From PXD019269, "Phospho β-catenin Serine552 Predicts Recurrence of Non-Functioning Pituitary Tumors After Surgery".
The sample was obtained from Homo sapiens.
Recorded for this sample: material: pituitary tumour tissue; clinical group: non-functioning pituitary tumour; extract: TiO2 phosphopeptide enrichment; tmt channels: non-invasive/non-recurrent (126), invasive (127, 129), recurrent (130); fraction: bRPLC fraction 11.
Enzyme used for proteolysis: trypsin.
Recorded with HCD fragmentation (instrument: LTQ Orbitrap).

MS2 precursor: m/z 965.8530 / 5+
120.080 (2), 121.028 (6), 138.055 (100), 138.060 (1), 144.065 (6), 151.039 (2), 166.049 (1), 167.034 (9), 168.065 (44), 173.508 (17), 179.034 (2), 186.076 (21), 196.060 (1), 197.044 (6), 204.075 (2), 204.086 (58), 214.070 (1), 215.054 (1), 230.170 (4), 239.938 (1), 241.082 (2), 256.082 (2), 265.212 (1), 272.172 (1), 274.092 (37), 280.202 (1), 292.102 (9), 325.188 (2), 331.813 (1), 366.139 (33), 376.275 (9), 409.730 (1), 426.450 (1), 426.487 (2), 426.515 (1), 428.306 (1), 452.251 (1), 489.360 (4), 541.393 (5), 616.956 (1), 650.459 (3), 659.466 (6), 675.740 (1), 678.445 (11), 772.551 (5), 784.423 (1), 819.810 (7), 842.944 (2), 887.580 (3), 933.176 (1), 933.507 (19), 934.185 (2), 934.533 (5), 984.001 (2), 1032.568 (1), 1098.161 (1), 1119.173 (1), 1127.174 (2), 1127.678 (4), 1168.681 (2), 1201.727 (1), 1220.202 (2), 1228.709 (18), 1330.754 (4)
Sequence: (tmt)-VVLHPN(HexNAc5Hex6NeuAc2)YSQVDIGLIK(tmt) with an M+2 precursor
Posterior probability: 90%
Modified residues: a TMT 6/10/11-plex tag on the N-terminus, an N-glycan of composition HexNAc5Hex6NeuAc2 on N6 and a TMT 6/10/11-plex tag on K16
Elemental formula: C197[13C]8H334N30[15N]2O98
Monoisotopic mass: 4822.2345 Da
Share of listed intensity explained: 76%
Organism: Homo sapiens
Measured neutral mass: 4824.229 Da (M+2 peak)
Assigned peaks:
120.080 2 none
121.028 6 none
138.055 100 HexNAc fragment oxonium
138.060 1 none
144.065 6 HexNAc fragment oxonium
151.039 2 none
166.049 1 none
167.034 9 none
168.065 44 HexNAc-2H2O oxonium
173.508 17 none
179.034 2 none
186.076 21 HexNAc-H2O oxonium
196.060 1 none
197.044 6 none
204.075 2 none
204.086 58 HexNAc oxonium
214.070 1 none
215.054 1 none
230.170 4 intact tag
239.938 1 none
241.082 2 none
256.082 2 none
265.212 1 none
272.172 1 none
274.092 37 NeuAc-H2O oxonium
280.202 1 none
292.102 9 NeuAc oxonium
325.188 2 none
331.813 1 none
366.139 33 HexHexNAc oxonium
376.275 9 y(1)+
409.730 1 none
426.450 1 none
426.487 2 none
426.515 1 none
428.306 1 b(2)+
452.251 1 none
489.360 4 y(2)+
541.393 5 b(3)+
616.956 1 none
650.459 3 a(4)+
659.466 6 y(4)+
675.740 1 none
678.445 11 b(4)+
772.551 5 y(5)+
784.423 1 none
819.810 7 none
842.944 2 none
887.580 3 y(6)+
933.176 1 none
933.507 19 none
934.185 2 none
934.533 5 none
984.001 2 none
1032.568 1 none
1098.161 1 none
1119.173 1 none
1127.174 2 Y0++
1127.678 4 Y0++ M+1
1168.681 2 none
1201.727 1 y(9)+
1220.202 2 none
1228.709 18 Y1++
1330.754 4 none